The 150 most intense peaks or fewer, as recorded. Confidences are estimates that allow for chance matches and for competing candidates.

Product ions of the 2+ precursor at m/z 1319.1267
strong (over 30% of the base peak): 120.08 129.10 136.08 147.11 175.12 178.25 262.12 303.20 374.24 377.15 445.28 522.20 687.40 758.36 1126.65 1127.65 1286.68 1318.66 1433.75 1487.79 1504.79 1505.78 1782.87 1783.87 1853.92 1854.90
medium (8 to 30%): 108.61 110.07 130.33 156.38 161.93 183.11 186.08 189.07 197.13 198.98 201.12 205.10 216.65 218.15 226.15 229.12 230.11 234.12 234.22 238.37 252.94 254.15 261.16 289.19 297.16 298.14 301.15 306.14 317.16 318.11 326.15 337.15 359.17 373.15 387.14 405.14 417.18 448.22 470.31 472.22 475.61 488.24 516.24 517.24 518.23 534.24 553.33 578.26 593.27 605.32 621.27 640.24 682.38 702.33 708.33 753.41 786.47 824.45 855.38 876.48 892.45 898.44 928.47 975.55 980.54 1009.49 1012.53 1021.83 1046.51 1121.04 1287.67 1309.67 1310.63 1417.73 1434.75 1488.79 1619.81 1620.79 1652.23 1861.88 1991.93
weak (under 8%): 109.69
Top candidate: GFGMEVYAYDAFC(+57.02)PKDVIEAAGVK - 99%
Calculated mass: 2636.2291 Da | Precursor error: +3.7 ppm | Share of listed intensity explained: 42% | Cleavages seen: 17 of 23 | Measured neutral mass: 2636.239 Da | Order not fixed by the main ion series: G1-F2, M4-E5, P14-D16, I18-E19, G22-V23
Peak annotations: y1 147.11, y3 303.20, y4 374.24, y5 445.28, y7 687.40, y8 786.47, y11 1126.65, y12 1286.68, y13 1433.75, y14 1504.79, y15 1619.81, y16 1782.87, y17 1853.92, b2 205.10, b3 262.12, b5 522.20, b6 621.27, y1-18 129.10, a3 234.12, a6 593.27, internal GME 318.11, internal GMEV 417.18, internal PKDVI 553.33, internal PKDVIE 682.38, Imm-F 120.08, Imm-Y 136.08, y11 isotope 1127.65, y12 isotope 1287.67, y13 isotope 1434.75, y14 isotope 1505.78, y16 isotope 1783.87

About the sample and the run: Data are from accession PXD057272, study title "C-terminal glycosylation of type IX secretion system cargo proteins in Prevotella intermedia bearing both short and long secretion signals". This one is from Prevotella intermedia ATCC 25611 = DSM 20706. Sample details: strain: ATCC 25611; medium: brain-heart infusion and tryptic soy broth with hemin, vitamin K and cysteine; time: 24 h growth. The protease used was trypsin. Data were collected on Orbitrap Fusion Lumos.